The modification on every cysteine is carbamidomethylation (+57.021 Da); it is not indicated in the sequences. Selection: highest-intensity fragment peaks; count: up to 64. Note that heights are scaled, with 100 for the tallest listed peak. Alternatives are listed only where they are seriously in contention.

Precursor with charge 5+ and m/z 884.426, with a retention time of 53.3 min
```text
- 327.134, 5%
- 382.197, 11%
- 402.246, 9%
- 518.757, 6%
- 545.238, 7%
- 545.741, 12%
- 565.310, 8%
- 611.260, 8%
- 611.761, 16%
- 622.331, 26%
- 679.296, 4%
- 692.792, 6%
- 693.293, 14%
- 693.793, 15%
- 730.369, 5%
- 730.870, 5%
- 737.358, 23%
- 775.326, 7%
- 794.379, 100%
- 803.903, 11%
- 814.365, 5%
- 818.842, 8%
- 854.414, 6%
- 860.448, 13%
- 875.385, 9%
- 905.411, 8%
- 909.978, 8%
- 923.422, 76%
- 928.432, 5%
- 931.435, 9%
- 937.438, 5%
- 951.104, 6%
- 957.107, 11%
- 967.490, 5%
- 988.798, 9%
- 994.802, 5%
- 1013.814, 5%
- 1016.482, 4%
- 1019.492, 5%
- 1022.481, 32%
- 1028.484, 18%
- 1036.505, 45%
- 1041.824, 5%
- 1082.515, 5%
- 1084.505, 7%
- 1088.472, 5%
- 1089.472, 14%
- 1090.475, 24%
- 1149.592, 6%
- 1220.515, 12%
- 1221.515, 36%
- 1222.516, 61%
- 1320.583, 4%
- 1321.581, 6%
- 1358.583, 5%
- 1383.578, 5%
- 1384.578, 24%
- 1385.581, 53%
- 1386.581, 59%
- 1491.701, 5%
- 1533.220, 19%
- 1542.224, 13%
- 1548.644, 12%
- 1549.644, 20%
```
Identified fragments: 402.246 = y3 +QVR | 565.310 = y4 +Y | 622.331 = y5 +G | 737.358 = y6 +N[+0.9840] | 794.379 = y7 +G | 923.422 = y8 +E | 1036.505 = y9 +L | 518.757 = y9++ | 1149.592 = y10 +L | 730.369 = b14++ | 803.903 = b15++ +F | 860.448 = b16++ +I | 909.978 = b17++ +V | 967.490 = b18++ +D | 1082.515 = b20++ +DD | 957.107 = b26+++ | 1491.701 = b27++ +L | 994.802 = b27+++ | 1542.224 = b28++ +T | 1028.484 = b28+++ | 905.411 = y8-H2O | 1533.220 = b28-H2O++ | 730.870 = b14++ M+1
Sequence: TATPNPTPHRGETVFIVDDDEAM[+15.9949]RDSLTWLLEGN[+0.9840]GYQVR [0.90]
Formula: C191H293N53O66S; Monoisotopic mass: 4417.0921 Da; Bonds covered: 17 of 38; Protein: Response regulator transcription factor (H16_A1372, Q0KBW3); Species: Cupriavidus necator; Measured neutral mass: 4417.094 Da; Residues the ladder does not order: T1-V14, E21-S26, Q37-R39

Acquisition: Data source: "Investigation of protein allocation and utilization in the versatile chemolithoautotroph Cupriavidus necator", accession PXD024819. Sample: Cupriavidus necator H16. Sample details: strain: H16 (DSM 428); genome: GCA_000009285.2; material: whole cells; setting: chemostat steady state; medium: minimal medium, ammonium limitation (fructose carbon source); dilution rate: 0.20 per hour. Digested with trypsin. The instrument was Q Exactive HF, and the fragmentation method was HCD.